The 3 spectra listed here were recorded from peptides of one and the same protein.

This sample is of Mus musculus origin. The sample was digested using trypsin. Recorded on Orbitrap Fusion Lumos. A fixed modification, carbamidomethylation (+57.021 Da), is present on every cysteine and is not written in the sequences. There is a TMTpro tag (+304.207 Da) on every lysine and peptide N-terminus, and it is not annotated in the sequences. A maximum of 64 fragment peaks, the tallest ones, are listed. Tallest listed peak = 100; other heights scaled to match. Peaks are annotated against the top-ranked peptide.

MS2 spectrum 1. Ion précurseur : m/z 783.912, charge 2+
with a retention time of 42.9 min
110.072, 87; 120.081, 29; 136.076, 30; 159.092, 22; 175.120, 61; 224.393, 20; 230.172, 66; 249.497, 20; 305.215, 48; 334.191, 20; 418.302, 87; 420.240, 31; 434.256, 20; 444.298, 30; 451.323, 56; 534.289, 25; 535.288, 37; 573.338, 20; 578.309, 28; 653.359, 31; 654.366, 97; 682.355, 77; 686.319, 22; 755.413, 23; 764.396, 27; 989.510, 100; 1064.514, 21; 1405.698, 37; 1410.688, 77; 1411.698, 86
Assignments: 175.12: y1; 444.30: y4; 573.34: y5; 989.51: y8; 578.31: b3; 764.40: b4; 159.09: imm(W); 305.22: cleaved tag
ID: SADWTEELGVR
Reliability: near certain, 99%
Could also be: none

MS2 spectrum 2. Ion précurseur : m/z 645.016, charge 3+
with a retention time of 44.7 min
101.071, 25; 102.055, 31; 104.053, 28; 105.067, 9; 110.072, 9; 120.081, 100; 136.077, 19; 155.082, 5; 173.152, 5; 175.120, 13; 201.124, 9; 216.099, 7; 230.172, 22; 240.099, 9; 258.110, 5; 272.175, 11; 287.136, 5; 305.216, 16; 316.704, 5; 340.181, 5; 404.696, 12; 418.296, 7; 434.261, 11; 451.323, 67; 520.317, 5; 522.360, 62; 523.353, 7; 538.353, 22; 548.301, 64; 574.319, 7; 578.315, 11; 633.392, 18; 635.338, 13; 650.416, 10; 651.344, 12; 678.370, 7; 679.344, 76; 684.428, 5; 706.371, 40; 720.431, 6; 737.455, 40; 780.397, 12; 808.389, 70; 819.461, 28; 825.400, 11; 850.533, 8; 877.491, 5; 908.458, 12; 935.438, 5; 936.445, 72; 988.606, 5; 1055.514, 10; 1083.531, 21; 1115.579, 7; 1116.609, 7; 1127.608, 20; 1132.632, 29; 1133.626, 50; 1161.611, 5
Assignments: 451.32: y1; 522.36: y2; 650.42: y3; 737.46: y4; 850.53: y5; 434.26: b1; 548.30: b2; 679.34: b3; 808.39: b4; 936.45: b5; 1083.53: b6; 633.39: y3-NH3; 720.43: y4-NH3; 520.32: a2; 651.34: a3; 780.40: a4; 1055.51: a6; 201.12: internal-IS; 216.10: internal-SQ; 240.10: internal-EQ-H2O; 258.11: internal-EQ; 287.14: internal-SQA; 101.07: imm(Q); 102.06: imm(E); 104.05: imm(M); 120.08: imm(F); 305.22: cleaved tag
ID: ENMEQFISQAK
Reliability: near certain, 99%
Could also be: none

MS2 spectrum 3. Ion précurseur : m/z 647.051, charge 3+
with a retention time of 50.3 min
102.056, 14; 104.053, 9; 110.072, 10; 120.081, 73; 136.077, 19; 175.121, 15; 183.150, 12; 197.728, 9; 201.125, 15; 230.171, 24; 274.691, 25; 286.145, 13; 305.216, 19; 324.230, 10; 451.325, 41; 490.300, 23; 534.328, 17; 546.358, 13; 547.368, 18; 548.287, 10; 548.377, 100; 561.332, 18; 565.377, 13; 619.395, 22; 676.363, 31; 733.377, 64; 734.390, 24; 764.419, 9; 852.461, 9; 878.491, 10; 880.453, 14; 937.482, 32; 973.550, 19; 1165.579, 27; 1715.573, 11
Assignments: 451.33: y1; 548.38: y2; 274.69: y2++; 490.30: b2; 561.33: b3; 676.36: b4; 733.38: b5; 880.45: b6; 937.48: b7; 1165.58: b9; 852.46: a6; 324.23: internal-ILP; 120.08: imm(F); 305.22: cleaved tag
ID: GQADGFGLDILPK
Reliability: very likely, 90%
Could also be: none

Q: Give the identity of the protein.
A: Formin-2 (Fmn2, Q9JL04).